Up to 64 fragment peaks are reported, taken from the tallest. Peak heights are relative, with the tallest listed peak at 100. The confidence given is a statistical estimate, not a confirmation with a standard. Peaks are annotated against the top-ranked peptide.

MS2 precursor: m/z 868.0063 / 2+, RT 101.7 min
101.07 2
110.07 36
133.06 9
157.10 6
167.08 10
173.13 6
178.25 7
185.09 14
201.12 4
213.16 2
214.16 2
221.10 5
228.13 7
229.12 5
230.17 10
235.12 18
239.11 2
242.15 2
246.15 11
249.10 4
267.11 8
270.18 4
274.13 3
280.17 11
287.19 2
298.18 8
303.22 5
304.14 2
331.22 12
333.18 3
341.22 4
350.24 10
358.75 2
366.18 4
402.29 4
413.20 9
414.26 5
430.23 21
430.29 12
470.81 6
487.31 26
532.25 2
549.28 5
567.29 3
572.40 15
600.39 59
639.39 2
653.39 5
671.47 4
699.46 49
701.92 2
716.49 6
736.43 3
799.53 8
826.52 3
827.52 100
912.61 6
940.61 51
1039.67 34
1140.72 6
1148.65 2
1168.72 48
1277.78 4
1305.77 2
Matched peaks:
101.07	Imm-Q
110.07	Imm-H
133.06	y1
157.10	int. VG
167.08	int. PS-18
173.13	int. SL-28
185.09	int. PS
201.12	int. SL
213.16	int. IV
214.16	int. QI-28
228.13	y2-18
229.12	y2-17
230.17	cleaved tag
235.12	int. HP
239.11	int. EH-28
242.15	int. QI
246.15	y2
249.10	int. EH-18
267.11	int. EH
270.18	int. VGI
280.17	int. PSL-18
298.18	int. PSL
303.22	a1
331.22	b1
333.18	y3
341.22	int. IVQ
366.18	int. VEH
402.29	a2
413.20	y4-17
430.23	y4
430.29	b2
487.31	b3
549.28	y5-18
567.29	y5
572.40	a4
600.39	b4
653.39	b10(2+)
671.47	a5
699.46	b5
701.92	b11(2+)
736.43	b12-18(2+)
799.53	a6
827.52	b6
912.61	a7
940.61	b7
1039.67	b8
1140.72	a9
1168.72	b9
1277.78	a10
1305.77	b10
Top hit: [+229.1629]-TVGIVQIVEHPSLN (confidence 99%)
PTMs: a TMT 6/10/11-plex tag on the N-terminus
Molecular formula: C75[13C]4H132N19[15N]O23
Precursor error: +5.9 ppm
Matched intensity: 93%
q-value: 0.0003
Peptide ends: one end was not made by the enzyme
Order taken from the database: none

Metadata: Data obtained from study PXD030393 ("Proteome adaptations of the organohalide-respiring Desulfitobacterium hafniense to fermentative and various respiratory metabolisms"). Taxon: Desulfitobacterium hafniense DCB-2. The protease here was trypsin. The mass spectrometer used was Orbitrap Fusion Lumos, with HCD as the fragmentation method.